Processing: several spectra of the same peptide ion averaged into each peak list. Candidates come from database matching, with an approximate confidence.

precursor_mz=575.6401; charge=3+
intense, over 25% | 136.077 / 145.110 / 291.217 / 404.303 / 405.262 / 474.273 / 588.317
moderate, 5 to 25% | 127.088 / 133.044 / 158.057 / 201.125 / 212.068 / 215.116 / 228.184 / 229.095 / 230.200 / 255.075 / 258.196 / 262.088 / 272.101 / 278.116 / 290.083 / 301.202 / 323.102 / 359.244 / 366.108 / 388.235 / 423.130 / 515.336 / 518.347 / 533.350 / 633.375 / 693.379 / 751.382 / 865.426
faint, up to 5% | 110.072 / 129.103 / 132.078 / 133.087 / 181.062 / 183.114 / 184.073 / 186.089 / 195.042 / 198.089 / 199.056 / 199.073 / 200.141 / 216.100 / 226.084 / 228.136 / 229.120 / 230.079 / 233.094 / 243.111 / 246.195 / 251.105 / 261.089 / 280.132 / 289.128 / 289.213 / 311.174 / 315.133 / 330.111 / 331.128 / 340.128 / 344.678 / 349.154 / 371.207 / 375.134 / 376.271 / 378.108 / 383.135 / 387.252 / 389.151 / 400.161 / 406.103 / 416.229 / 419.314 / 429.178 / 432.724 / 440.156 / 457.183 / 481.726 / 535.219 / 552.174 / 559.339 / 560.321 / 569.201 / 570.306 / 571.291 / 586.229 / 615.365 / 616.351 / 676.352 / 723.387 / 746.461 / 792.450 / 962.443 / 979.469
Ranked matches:
1) [iTRAQ4plex]-ITDNYNNIDINK[iTRAQ4plex] (confident, 99%)
Modifications: an iTRAQ 4-plex tag on the N-terminus and an iTRAQ 4-plex tag on K12
Interpreted peaks: 291.217 = y1 | 405.262 = y2 | 518.347 = y3 | 633.375 = y4 | 746.461 = y5 | 258.196 = b1 | 359.244 = b2 | 474.273 = b3 | 588.317 = b4 | 751.382 = b5 | 865.426 = b6 | 979.469 = b7 | 387.252 = y2-H2O | 388.235 = y2-NH3 | 615.365 = y4-H2O | 616.351 = y4-NH3 | 570.306 = b4-H2O | 571.291 = b4-NH3 | 962.443 = b7-NH3 | 230.200 = a1 | 560.321 = a4 | 723.387 = a5 | 200.141 = NI-CO internal | 201.125 = ID-CO internal | 228.136 = NI internal | 229.095 = NN internal | 229.120 = ID internal | 230.079 = DN internal | 278.116 = NY internal | 331.128 = TDN internal | 136.077 = imm(Y) | 145.110 = cleaved tag

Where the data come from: Sampled organism(s): Plasmodium falciparum. The fragments were produced by HCD.